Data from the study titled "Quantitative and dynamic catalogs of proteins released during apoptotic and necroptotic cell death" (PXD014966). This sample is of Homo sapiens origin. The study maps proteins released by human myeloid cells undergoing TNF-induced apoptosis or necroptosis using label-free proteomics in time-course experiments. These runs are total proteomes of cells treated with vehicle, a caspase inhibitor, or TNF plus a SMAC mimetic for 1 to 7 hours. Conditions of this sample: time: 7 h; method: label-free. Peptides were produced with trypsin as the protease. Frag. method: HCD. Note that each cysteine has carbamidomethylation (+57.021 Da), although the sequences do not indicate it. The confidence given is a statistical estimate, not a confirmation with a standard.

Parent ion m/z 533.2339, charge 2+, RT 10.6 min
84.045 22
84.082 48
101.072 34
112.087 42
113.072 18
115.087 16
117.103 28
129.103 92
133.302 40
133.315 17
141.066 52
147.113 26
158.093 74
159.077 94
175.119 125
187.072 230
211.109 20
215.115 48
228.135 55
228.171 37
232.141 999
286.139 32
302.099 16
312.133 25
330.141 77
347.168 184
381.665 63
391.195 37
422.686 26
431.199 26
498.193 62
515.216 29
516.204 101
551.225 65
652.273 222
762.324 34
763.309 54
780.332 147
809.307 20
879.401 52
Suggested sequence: GEVQTCSER
Certainty: 99%
Chemical formula: C40H68N14O18S; Calculated monoisotopic mass: 1064.4557 Da; Precursor mass error: -2.3 ppm; Cleavages seen: 6 of 8; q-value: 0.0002; Organism: Homo sapiens
Interpreted peaks: 84.045 E-18 immonium | 101.072 Q immonium | 112.087 R-17 immonium | 158.093 y1-17 | 159.077 a2 | 175.119 y1 | 187.072 b2 | 286.139 b3 | 381.665 y6-18^2 | 391.195 y3 | 431.199 y7-18^2 | 551.225 y4 | 652.273 y5 | 763.309 y6-17 | 780.332 y6 | 879.401 y7